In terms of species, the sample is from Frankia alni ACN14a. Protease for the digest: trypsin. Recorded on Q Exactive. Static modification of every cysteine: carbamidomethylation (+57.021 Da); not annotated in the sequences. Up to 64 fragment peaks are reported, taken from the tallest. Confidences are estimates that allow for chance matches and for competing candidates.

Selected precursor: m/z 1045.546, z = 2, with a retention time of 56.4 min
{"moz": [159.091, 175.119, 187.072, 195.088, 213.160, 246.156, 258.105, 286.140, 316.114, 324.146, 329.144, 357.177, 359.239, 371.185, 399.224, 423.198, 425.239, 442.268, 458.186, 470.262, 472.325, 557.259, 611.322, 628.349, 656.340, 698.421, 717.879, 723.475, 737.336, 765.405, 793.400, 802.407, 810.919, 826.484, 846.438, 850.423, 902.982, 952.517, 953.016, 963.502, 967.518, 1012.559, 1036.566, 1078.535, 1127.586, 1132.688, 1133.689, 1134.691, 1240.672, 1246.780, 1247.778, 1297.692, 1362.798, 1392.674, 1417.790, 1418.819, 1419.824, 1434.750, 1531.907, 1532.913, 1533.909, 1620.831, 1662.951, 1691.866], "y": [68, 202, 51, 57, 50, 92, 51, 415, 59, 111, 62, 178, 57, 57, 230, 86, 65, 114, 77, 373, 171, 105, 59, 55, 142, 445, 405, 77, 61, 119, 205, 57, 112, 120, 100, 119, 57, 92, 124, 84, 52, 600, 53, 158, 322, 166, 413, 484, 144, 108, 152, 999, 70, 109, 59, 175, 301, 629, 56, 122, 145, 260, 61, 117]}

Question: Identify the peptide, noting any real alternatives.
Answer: ADVLAWHGIDWQPELIAR (99%)

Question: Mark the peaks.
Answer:
159.091: immonium W
175.119: y1
187.072: b2
195.088: int HG
213.160: int VL
246.156: y2
286.140: b3
324.146: int WH
359.239: y3
399.224: b4
423.198: int HGID
442.268: a5
470.262: b5
472.325: y4
628.349: a6
656.340: b6
698.421: y6
717.879: y12²⁺
765.405: a7
793.400: b7
802.407: y13-NH3²⁺
810.919: y13²⁺
826.484: y7
846.438: y14²⁺
850.423: b8
902.982: y15²⁺
952.517: y16²⁺
953.016: y16²⁺ M+1
963.502: b9
1012.559: y8
1078.535: b10
1127.586: y9
1240.672: y10
1297.692: y11
1392.674: b12
1434.750: y12
1620.831: y13
1691.866: y14

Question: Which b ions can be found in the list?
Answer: b2, b3, b4, b5, b6, b7, b8, b9, b10 and b12.

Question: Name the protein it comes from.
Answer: Dihydrodipicolinate reductase N-terminal domain-containing protein (FRAAL4027, Q0RIJ9), residues 69 to 86.

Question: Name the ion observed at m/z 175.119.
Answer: The peak at m/z 175.119 is the ion y1, which here means the last residue (R), charge 1+.